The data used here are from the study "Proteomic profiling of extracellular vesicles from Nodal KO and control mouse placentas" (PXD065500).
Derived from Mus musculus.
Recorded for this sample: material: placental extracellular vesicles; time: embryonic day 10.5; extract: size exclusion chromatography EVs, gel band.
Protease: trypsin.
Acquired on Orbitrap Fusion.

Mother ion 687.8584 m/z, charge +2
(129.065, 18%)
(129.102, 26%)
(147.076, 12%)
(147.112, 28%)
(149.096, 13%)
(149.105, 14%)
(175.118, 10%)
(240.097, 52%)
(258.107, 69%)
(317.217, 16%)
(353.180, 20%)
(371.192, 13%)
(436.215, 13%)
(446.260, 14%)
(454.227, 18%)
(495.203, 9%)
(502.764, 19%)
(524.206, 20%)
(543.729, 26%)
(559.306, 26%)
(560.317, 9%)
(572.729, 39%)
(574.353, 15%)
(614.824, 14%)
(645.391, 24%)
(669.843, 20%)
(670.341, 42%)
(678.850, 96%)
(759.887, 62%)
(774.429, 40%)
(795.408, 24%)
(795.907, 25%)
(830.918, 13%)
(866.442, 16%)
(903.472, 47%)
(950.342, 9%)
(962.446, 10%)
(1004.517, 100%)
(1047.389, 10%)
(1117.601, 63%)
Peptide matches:
  EQLTEEAKEGIK | 0.99
Modified residues: none | Error: -1.1 ppm | Share of listed intensity explained: 62% | Backbone bonds with an ion: 9 of 11 | From protein: DnaJ homolog subfamily B member 11 (Dnajb11, Q99KV1) | Taxon: Mus musculus | Stretches of unproven order: E1-Q2, G10-I11
Peaks accounted for: y1+ 147.112 | y3+ 317.217 | y4+ 446.260 | y5+ 574.353 | y6+ 645.391 | y7+ 774.429 | y8+ 903.472 | y9+ 1004.517 | y9++ 502.764 | y10+ 1117.601 | y10++ 559.306 | b2+ 258.107 | b3+ 371.192 | y1-H2O+ 129.102 | b2-H2O+ 240.097 | b3-H2O+ 353.180 | b4-H2O+ 454.227 | precursor-H2O++ 678.850